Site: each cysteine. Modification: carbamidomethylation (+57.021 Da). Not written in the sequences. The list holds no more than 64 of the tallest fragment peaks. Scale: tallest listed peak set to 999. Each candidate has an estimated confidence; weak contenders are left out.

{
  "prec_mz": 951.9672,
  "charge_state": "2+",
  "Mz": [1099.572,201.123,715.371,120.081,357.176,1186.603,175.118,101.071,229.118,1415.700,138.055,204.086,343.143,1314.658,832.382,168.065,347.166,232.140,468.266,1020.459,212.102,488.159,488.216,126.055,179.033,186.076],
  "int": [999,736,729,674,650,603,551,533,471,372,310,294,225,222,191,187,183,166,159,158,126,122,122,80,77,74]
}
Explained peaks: y1 +R at 175.118, y3 +GD at 347.166, y7 at 715.371, y11 at 1099.572, y12 +S at 1186.603, y13 +Q at 1314.658, y14 +T at 1415.700, b2 +DI at 229.118, b3 +Q at 357.176, b4 +M at 488.216, a2 at 201.123, Imm-Q at 101.071
Plausible peptides:
* DIQMTQSPSSLPASLGDR, 0.99
PTMs: none | Precursor mass error: +2.4 ppm | Bonds covered: 9 of 17 | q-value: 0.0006 | Observed mass: 1901.920 Da | Termini: one end was not made by the enzyme

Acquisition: The sample was taken from Rattus norvegicus. The sample: method: nanoLC-MS/MS, data-dependent acquisition, label-free. Cleavage enzyme: trypsin.